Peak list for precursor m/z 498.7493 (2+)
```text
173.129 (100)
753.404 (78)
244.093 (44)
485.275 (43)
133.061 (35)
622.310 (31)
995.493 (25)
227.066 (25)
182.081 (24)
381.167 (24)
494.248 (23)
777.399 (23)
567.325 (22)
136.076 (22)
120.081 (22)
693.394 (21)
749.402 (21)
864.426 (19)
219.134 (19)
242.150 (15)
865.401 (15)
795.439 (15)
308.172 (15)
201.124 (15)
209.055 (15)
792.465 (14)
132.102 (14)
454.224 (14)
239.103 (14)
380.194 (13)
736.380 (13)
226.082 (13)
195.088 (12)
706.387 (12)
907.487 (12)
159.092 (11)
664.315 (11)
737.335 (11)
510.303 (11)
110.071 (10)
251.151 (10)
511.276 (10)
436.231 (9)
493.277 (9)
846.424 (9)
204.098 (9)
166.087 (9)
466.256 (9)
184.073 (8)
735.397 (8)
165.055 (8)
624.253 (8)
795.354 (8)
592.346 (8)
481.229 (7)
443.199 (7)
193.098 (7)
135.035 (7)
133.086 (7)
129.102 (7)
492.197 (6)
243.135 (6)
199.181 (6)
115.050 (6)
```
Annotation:
immonium H 110.071
y1 132.102
immonium W 159.092
b2-H2O 226.082
b2-NH3 227.066
y2-H2O 242.150
y2-NH3 243.135
b2 244.093
int(GHL) 308.172
int(WGH) 381.167
int(GHLQ) 436.231
y4-NH3 493.277
int(WGHL) 494.248
y4 510.303
y5 567.325
b5 624.253
y6-NH3 736.380
b6 737.335
y6 753.404
b7 865.401
Top candidate: DQWGHLQL
Posterior probability: 99%
Modifications: none
Elemental formula: C45H65N13O13
Monoisotopic mass: 995.4825 Da
Mass error: +1.6 ppm
Explained intensity: 35%
Bonds covered: 6 of 7
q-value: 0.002
Taxon: Homo sapiens
Neutral mass: 995.484 Da
Residues whose order the peaks leave open: D1-Q2

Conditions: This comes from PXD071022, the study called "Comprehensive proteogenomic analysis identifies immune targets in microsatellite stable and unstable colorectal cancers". Organism of origin: Homo sapiens. Sample details: material: primary tumor tissue (colon); clinical group: colorectal adenocarcinoma; extract: HLA class I peptides (W6/32 immunoprecipitation). There was no protease digestion in this experiment. The instrument used was Orbitrap Ascend.